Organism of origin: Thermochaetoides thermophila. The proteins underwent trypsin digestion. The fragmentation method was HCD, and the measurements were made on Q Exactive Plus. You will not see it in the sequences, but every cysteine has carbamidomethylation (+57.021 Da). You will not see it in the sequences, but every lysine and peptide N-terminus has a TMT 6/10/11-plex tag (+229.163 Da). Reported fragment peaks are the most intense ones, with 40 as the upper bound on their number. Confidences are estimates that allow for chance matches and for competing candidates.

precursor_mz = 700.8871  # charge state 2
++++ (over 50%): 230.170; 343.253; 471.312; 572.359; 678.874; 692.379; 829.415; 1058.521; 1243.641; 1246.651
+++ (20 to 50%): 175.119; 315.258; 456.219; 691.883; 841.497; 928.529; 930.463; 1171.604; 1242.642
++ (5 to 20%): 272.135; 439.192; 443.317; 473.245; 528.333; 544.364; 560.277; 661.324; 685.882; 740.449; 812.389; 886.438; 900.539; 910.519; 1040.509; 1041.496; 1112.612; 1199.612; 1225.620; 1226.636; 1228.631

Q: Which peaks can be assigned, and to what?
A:
mz,ion
175.119,y1
473.245,y4
560.277,y5
661.324,y6
829.415,y8
930.463,y9
1058.521,y10
343.253,b1
471.312,b2
572.359,b3
740.449,b5
841.497,b6
928.529,b7
1112.612,b9
272.135,y2-NH3
456.219,y4-NH3
812.389,y8-NH3
1040.509,y10-H2O
1041.496,y10-NH3
910.519,b7-H2O
315.258,a1
443.317,a2
544.364,a3
900.539,a7
691.883,precursor-H2O++
692.379,precursor-NH3++
230.170,tag ion

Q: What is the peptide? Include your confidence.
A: LQTPATSPSNR
Probability: 99%

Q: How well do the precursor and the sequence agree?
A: The error is -1.8 ppm relative to the theoretical m/z of 700.8884.

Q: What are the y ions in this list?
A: y1, y4, y5, y6, y8, y9 and y10.